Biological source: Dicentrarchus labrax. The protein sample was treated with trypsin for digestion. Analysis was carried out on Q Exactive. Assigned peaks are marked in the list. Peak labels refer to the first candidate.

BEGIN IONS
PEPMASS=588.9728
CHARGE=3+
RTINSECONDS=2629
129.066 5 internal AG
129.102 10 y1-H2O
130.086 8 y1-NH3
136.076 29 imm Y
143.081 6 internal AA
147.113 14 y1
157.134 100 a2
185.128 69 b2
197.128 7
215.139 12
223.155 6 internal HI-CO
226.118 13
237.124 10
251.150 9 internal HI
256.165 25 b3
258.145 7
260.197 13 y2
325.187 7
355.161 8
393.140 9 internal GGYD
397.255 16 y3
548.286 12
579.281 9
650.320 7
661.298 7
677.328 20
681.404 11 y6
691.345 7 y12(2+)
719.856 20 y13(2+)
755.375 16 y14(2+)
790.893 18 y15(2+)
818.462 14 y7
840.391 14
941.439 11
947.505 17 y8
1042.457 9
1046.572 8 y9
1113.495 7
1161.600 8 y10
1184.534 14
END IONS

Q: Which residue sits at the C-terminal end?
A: Lysine [K].

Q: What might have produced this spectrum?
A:
  ALAAGGYDVEHNAVHIK (0.99)
Looks chimeric with: ITQPQEGATYEC(+57.02)IQK (3+), giving 215.139 is b2 | 548.286 is y4 | 677.328 is y5 | 840.391 is y6 | 941.439 is y7